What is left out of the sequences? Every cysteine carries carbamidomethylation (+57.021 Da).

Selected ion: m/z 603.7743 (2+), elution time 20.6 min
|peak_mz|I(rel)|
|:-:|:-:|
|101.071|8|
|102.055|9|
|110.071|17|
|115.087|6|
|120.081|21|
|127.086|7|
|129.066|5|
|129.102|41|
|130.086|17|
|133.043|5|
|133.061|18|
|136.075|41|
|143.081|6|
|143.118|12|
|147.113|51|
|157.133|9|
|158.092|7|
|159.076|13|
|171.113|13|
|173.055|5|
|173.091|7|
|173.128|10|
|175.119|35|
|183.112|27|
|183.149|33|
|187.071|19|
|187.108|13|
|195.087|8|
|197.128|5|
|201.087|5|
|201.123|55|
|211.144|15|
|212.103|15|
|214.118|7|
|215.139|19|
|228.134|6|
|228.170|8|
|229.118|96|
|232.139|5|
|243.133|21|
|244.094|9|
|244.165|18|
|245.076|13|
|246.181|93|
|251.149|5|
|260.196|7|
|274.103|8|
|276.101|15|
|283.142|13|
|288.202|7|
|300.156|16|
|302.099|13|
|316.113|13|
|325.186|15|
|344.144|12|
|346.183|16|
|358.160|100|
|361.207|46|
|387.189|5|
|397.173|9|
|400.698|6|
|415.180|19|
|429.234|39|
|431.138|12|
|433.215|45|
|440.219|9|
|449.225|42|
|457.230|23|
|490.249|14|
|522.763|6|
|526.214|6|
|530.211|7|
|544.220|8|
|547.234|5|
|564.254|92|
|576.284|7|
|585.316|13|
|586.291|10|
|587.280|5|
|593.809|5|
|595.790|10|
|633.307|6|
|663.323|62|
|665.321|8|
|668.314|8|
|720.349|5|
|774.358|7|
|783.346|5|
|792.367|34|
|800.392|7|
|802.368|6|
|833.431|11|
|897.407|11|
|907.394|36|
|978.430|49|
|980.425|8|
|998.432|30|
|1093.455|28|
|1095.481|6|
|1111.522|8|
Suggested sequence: LDADEVMSGNR
Probability correct: 0.99
Runners-up: none found
PTMs: none
Elemental formula: C47H79N15O20S
Calculated mass: 1205.5347 Da
Error: -0.5 ppm
Bond coverage: 9 of 10
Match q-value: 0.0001
Ion assignments: 175.12 = y1+, 346.18 = y3+, 433.22 = y4+, 564.25 = y5+, 663.32 = y6+, 792.37 = y7+, 907.39 = y8+, 978.43 = y9+, 1093.46 = y10+, 547.23 = y10++, 229.12 = b2+, 300.16 = b3+, 415.18 = b4+, 544.22 = b5+, 158.09 = y1-NH3+, 774.36 = y7-H2O+, 397.17 = b4-H2O+, 526.21 = b5-H2O+, 201.12 = a2+, 387.19 = a4+, 276.10 = int. MSG, 302.10 = int. DAD, 316.11 = int. ADE, 344.14 = int. DEV, 431.14 = int. DADE, 102.06 = Imm-E

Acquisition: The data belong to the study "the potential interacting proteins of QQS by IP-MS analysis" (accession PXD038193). The sample material stems from Arabidopsis thaliana. The sample: material: anthers; time: flower stage 12-15; genotype: QQS overexpression (35S:QQS-Flag); extract: anti-FLAG immunoprecipitation. Digest: trypsin. Fragmentation was carried out by HCD, with LTQ as the instrument.